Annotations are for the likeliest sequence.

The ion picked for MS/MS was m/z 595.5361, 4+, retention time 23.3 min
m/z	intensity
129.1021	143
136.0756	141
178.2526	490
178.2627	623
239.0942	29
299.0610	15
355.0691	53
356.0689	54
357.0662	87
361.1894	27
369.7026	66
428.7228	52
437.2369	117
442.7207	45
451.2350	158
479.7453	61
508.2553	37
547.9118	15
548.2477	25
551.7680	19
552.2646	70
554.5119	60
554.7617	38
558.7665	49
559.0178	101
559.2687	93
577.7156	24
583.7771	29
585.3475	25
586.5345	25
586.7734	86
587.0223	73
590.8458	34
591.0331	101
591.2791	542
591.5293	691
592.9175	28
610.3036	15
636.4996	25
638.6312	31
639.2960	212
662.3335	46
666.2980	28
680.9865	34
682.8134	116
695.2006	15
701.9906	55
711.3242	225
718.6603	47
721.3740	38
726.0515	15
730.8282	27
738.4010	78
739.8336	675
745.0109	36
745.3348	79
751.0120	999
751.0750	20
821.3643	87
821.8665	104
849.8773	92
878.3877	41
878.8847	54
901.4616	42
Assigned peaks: y10^2 at 552.2646; y12^2 +SS at 639.2960; y13^2 +S at 682.8134; y14^2 +G at 711.3242; y15^2 +G at 739.8336; y16^2 +Y at 821.3643; y16^3 at 547.9118; y17^2 +G at 849.8773; y18^2 +G at 878.3877; y21^3 +RNQ at 718.6603; y22^3 +P at 751.0120; b7 at 738.4010; b7^2 at 369.7026; b8 +Y at 901.4616; b8^2 at 451.2350; b9^2 +G at 479.7453; b10^2 +G at 508.2553; b11^2 +S at 551.7680; y6-17 at 662.3335; y15-18^2 at 730.8282; b7-17 at 721.3740; b7-17^2 at 361.1894; b8-17^2 at 442.7207; b12-17^2 at 586.7734; precursor-18^4 at 591.0331; precursor-17^4 at 591.2791; int PRNQGG at 610.3036; imm Y at 136.0756; y16^3+i at 548.2477; precursor-17^4+i at 591.5293; y16^2+i at 821.8665; y18^2+i at 878.8847
Call: KPRNQGGYGGSSSSSSYGSGRRF, strong
Mods: none | Molecular formula: C98H151N35O35 | Precursor mass error: +1.7 ppm | Intensity explained: 66% | Backbone bonds with an ion: 10 of 22 | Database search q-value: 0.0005

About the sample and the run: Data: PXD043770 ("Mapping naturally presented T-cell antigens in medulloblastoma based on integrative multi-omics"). The analysed material came from Homo sapiens. Recorded for this sample: material: brain tumor tissue; clinical group: medulloblastoma; extract: HLA class II immunoprecipitation (Tü39 and L243). Data were acquired on peptides that had not been treated with a protease. Fragmentation: HCD; instrument: Orbitrap Fusion Lumos.